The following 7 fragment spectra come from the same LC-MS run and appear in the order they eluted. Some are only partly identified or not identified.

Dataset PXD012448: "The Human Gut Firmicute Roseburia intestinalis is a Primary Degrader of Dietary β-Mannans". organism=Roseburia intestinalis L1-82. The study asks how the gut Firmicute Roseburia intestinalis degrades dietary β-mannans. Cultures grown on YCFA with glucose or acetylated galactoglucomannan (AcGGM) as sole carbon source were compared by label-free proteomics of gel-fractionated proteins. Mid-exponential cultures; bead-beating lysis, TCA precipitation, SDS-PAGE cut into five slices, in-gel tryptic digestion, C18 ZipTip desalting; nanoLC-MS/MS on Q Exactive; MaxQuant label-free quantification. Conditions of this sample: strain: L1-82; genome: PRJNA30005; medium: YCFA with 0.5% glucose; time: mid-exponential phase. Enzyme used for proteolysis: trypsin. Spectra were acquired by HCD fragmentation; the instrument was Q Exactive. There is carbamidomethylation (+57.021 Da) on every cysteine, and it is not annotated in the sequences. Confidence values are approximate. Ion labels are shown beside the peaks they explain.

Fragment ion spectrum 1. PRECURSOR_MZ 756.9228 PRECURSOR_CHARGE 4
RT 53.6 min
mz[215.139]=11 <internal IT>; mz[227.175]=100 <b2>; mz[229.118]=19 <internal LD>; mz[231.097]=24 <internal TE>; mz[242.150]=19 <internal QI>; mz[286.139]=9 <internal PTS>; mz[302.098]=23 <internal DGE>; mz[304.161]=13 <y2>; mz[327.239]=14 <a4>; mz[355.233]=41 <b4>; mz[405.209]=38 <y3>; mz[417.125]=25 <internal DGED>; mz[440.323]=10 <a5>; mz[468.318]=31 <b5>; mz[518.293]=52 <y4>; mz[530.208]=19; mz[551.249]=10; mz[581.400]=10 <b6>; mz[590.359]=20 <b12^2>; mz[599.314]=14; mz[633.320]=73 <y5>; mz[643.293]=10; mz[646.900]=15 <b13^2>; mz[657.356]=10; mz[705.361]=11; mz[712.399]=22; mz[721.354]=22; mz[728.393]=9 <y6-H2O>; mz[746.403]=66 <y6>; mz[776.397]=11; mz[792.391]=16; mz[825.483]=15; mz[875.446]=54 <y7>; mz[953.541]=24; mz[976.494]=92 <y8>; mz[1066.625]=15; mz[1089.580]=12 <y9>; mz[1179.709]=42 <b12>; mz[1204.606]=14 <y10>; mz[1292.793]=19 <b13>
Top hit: IIAGIIKPTSGQIILDGEDITELDITER via the M+1 peak
How sure: 0.99
Also possible: none
Calculated mass: 3022.6438 Da
Bonds covered: 15 of 27
Precursor neutral mass: 3023.662 Da (M+1 peak)

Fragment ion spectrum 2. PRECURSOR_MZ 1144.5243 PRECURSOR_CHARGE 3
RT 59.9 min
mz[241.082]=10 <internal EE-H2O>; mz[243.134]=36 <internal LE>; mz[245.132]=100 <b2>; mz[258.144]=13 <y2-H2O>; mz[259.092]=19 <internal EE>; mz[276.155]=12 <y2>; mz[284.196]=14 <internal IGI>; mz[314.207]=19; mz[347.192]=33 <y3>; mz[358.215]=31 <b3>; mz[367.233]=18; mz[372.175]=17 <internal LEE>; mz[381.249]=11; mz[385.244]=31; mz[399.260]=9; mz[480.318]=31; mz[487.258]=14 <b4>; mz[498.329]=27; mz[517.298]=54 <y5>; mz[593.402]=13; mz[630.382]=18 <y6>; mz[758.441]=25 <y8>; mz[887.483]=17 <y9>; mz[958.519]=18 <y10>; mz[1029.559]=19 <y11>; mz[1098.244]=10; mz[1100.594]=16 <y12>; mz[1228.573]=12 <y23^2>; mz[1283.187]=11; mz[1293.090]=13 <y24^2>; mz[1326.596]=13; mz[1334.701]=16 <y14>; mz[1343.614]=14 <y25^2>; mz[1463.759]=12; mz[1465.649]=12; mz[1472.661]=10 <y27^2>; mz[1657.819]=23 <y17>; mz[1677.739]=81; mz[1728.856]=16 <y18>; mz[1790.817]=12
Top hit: MLLEEETECFCFLAGHESFAAAEGAIGIAEK via the M+1 peak
How sure: 0.99
Also possible: none
Calculated mass: 3429.5567 Da
Bonds covered: 18 of 30
Precursor neutral mass: 3430.551 Da (M+1 peak)

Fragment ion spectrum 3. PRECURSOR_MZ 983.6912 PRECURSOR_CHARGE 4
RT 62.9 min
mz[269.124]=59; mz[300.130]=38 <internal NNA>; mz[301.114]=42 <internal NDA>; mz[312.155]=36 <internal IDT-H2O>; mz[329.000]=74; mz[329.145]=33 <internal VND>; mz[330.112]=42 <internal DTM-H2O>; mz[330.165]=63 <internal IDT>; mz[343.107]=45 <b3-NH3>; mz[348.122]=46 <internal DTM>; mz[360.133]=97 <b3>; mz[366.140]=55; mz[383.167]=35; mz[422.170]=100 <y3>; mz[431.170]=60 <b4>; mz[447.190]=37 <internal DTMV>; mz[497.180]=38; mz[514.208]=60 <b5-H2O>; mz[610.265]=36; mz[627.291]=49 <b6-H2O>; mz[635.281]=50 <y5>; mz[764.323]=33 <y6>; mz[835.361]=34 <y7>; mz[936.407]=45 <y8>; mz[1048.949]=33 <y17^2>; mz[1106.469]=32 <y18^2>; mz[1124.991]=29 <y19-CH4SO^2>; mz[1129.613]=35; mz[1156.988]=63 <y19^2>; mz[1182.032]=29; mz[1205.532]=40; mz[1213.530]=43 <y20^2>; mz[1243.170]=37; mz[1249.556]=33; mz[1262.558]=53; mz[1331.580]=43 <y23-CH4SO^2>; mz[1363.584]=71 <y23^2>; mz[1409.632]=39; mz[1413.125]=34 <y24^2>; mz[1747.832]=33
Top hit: MNNATIIDTMVNDALTDAFNHYHMM(+15.99)ITAENVCDK via the M+2 peak
How sure: 0.45
Also possible: MNNATIIDTMVNDALTDAFNHYHM(+15.99)MITAENVCDK via the M+2 peak (0.40)
Precursor neutral mass: 3930.736 Da (M+2 peak)

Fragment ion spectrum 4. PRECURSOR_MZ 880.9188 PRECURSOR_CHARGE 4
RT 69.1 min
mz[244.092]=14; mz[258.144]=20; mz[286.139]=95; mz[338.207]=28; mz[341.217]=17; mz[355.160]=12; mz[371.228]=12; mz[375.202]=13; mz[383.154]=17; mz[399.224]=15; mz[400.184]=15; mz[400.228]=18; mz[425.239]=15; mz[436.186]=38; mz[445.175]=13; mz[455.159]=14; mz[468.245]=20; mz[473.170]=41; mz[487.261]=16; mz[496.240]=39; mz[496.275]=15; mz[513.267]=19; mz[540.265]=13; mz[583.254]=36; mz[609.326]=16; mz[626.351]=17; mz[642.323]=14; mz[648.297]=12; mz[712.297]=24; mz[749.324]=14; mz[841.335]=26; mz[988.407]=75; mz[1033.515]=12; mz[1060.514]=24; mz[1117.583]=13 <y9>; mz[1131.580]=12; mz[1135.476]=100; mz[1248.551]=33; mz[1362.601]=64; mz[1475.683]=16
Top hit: NYKPYDGDSSFLEGPTEDTTALWQDVLELSK via the M+2 peak
How sure: 0.20
Also possible: N(+0.98)YKPYDGDSSFLEGPTEDTTALWQDVLELSK via the M+1 peak (0.05); something unlisted (0.75)
Precursor neutral mass: 3519.646 Da (M+2 peak)

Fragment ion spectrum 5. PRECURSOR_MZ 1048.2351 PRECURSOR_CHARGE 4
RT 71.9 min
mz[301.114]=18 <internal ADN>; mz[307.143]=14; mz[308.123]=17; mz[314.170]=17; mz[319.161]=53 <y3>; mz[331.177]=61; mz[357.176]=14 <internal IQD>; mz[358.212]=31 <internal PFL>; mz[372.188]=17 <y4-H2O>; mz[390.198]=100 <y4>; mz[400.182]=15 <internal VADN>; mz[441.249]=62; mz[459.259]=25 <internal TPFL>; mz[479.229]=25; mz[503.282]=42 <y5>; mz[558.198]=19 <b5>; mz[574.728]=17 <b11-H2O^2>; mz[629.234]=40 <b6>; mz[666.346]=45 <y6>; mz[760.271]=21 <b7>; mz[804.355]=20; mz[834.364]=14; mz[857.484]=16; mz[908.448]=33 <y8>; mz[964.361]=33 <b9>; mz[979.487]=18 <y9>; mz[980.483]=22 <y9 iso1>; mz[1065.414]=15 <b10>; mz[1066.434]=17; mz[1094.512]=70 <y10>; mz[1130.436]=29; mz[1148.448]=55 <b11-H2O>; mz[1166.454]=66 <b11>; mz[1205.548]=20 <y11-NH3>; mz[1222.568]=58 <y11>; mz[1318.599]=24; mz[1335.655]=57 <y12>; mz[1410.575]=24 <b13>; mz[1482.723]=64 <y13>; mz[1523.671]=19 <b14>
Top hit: DSM(+15.99)AHAMGFTTPFLTFTGDYVADNVFIQDANQYIADGK via the M+2 peak
How sure: 0.85
Also possible: DSM(+15.99)AHAMGFTTPFLTFTGDYVADN(+0.98)VFIQDANQYIADGK via the M+1 peak (0.05)
Calculated mass: 4186.8928 Da
Bonds covered: 18 of 37
Precursor neutral mass: 4188.911 Da (M+2 peak)

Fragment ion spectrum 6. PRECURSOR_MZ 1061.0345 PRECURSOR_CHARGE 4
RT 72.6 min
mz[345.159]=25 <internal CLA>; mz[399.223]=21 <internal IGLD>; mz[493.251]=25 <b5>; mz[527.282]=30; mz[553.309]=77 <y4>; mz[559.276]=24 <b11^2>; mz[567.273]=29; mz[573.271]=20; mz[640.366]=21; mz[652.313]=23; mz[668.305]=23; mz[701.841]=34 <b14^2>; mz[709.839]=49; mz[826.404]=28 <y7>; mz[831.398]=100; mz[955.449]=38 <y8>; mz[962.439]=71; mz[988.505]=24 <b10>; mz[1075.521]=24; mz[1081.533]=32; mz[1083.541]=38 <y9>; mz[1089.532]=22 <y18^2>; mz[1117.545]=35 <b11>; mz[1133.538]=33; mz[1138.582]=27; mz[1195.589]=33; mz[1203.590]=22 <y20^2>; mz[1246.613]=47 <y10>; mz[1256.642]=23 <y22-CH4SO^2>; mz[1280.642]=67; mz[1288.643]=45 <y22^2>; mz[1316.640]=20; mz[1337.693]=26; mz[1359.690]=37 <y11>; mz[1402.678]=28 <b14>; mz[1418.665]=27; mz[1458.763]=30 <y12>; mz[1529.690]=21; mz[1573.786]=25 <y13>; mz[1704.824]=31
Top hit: LGANHPMGPLELGDFIGLDICLAIM(+15.99)DVLYKETGDSKYR via the M+3 peak
How sure: 0.50
Also possible: LGANHPM(+15.99)GPLELGDFIGLDICLAIMDVLYKETGDSKYR via the M+3 peak (0.35)
Precursor neutral mass: 4240.109 Da (M+3 peak)

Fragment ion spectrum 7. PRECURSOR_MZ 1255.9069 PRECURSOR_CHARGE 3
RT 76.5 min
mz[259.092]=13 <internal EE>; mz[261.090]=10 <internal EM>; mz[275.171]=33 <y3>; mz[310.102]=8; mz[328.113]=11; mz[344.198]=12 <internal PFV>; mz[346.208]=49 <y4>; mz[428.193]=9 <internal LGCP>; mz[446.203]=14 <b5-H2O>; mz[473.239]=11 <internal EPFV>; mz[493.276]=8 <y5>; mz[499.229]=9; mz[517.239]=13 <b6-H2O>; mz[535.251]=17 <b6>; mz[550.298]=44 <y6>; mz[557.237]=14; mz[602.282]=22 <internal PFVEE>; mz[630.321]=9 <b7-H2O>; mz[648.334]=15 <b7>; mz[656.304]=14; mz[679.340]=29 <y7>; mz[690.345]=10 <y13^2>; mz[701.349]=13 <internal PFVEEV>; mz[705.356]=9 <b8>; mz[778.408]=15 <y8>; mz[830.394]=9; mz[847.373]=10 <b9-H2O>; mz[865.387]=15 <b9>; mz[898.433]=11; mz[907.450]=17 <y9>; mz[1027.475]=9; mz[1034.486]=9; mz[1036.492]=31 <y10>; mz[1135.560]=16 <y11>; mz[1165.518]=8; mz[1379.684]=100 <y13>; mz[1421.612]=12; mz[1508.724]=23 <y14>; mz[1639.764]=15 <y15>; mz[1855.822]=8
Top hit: AASSFALGCPAM(+15.99)GAEVLEESEMEPFVEEVEGFAAGK via the M+3 peak
How sure: 0.70
Also possible: AASSFALGCPAMGAEVLEESEM(+15.99)EPFVEEVEGFAAGK via the M+3 peak (0.20)
Precursor neutral mass: 3764.699 Da (M+3 peak)